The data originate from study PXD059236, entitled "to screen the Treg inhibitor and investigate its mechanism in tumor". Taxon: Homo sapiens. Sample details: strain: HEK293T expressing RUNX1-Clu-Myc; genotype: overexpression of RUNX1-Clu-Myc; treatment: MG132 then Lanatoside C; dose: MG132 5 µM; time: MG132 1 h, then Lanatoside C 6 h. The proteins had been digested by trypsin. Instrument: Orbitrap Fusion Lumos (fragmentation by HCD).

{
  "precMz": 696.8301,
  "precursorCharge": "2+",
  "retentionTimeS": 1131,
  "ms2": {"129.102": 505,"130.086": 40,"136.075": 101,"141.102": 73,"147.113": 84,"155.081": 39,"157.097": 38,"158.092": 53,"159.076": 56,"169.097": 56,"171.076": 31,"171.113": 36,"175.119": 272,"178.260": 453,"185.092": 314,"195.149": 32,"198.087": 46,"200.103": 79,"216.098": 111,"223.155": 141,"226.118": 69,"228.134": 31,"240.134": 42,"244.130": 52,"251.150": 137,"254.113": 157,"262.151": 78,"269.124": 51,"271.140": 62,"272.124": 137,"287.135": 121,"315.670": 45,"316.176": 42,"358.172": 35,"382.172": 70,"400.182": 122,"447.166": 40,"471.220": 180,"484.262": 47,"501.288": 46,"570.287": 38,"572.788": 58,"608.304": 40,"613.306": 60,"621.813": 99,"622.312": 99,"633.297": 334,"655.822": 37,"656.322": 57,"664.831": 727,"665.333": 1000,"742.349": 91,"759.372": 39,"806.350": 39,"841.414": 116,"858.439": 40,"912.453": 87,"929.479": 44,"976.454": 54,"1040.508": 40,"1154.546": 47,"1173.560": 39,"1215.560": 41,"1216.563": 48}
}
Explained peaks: 157.097 [a2], 158.092 [y1-NH3], 175.119 [y1], 185.092 [b2], 244.130 [a3], 254.113 [b3-H2O], 262.151 [y2], 269.124 [internal ASQ-H2O], 272.124 [b3], 287.135 [internal ASQ], 358.172 [internal ASQA], 382.172 [b4-H2O], 400.182 [b4], 471.220 [b5], 501.288 [y4-CH4SO], 570.287 [b6], 664.831 [parent-CH4SO²⁺], 665.333 [parent-CH4SO²⁺ isotope], 759.372 [y6-CH4SO], 806.350 [y6-NH3], 858.439 [y7-CH4SO], 929.479 [y8-CH4SO], 976.454 [y8-NH3], 1154.546 [b11-CH4SO]
Suggested sequence: (ac)-AASQAVEEM(ox)RSR [high, 99%]
Theoretical neutral mass: 1391.6463 Da | Backbone bonds with an ion: 7 of 11 | Protein: DNA-directed RNA polymerases I and III subunit RPAC1 (POLR1C, O15160) | Measured neutral mass: 1391.646 Da | Stretches of unproven order: A1-A2, E7-R10